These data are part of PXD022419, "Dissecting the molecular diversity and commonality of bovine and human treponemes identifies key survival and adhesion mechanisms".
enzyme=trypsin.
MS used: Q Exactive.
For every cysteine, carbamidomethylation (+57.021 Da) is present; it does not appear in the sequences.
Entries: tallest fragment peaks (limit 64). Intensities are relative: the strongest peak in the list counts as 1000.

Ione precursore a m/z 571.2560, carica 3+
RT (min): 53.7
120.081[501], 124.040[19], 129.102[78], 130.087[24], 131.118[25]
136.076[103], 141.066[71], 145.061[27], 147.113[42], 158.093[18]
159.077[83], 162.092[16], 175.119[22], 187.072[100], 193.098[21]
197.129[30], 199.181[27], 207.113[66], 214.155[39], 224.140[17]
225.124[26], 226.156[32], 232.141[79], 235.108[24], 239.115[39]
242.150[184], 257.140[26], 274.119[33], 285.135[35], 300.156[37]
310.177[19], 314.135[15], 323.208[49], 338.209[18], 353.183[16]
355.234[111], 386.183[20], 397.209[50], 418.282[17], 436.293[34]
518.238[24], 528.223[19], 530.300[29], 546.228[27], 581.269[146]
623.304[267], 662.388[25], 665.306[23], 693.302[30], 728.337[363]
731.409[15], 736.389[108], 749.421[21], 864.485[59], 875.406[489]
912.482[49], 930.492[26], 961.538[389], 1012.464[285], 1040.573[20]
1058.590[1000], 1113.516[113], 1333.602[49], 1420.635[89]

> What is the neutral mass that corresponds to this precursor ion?
1710.746 Da. Working: subtract the proton mass 1.00728 from the m/z, then multiply by 3.

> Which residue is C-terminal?
R = arginine.

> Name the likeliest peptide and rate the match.
GSFSGYTHFFGYEGR
Probability: 99%
Alternative assignments: nothing close

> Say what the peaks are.
120.081 [F immonium]; 136.076 [Y immonium]; 145.061 [b2]; 158.093 [y1-17]; 175.119 [y1]; 232.141 [y2]; 274.119 [b3-18]; 386.183 [int. THF]; 581.269 [y5]; 728.337 [y6]; 875.406 [y7]; 1012.464 [y8]; 1113.516 [y9]; 1333.602 [y11]; 1420.635 [y12]
Probably co-isolated: GELQLIPPKLPESYK (3+, m/z 571.33): 147.113 [y1]; 187.072 [b2]; 300.156 [b3]; 310.177 [y2]; 397.209 [y3]; 623.304 [y5]; 736.389 [y6]; 864.485 [y7]; 961.538 [y8]; 1058.590 [y9]